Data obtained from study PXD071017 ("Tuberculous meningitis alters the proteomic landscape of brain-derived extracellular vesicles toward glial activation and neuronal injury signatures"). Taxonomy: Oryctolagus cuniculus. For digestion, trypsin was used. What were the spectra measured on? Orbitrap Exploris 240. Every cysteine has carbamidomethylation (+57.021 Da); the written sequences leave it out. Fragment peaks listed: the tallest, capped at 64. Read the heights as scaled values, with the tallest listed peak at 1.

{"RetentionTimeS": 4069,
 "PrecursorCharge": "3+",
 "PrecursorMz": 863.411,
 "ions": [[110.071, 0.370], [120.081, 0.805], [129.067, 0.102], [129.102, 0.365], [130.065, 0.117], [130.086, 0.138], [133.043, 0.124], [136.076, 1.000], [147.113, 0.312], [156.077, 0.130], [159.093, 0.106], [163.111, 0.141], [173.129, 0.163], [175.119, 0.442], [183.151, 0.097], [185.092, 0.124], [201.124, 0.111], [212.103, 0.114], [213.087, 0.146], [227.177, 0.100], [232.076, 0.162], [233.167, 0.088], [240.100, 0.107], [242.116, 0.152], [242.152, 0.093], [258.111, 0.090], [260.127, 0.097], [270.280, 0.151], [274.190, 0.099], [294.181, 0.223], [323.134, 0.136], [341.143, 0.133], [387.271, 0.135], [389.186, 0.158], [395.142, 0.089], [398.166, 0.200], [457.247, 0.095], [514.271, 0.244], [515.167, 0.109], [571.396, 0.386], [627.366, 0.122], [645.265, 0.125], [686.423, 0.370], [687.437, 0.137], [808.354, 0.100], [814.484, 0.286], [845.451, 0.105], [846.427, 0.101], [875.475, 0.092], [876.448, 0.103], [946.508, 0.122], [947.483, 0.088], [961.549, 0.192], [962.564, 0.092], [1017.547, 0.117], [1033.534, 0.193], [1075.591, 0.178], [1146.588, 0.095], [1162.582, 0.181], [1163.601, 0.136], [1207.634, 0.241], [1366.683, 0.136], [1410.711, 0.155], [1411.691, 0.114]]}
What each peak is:
120.081  immonium F
133.043  immonium C(cam)
136.076  immonium Y
175.119  y1
274.190  y2
387.271  y3
571.396  y5
645.265  b5
686.423  y6
814.484  y7
961.549  y8
1075.591  y9
1410.711  y12
Proposed peptides:
#1 QNCELYEQLGDYNFQN(deam)ALLVR [0.99]
Modified residues: deamidation on N16 | Calculated mass: 2587.2013 Da | Intensity explained: 37% | Backbone bonds with an ion: 10 of 20 | Protein's organism: Oryctolagus cuniculus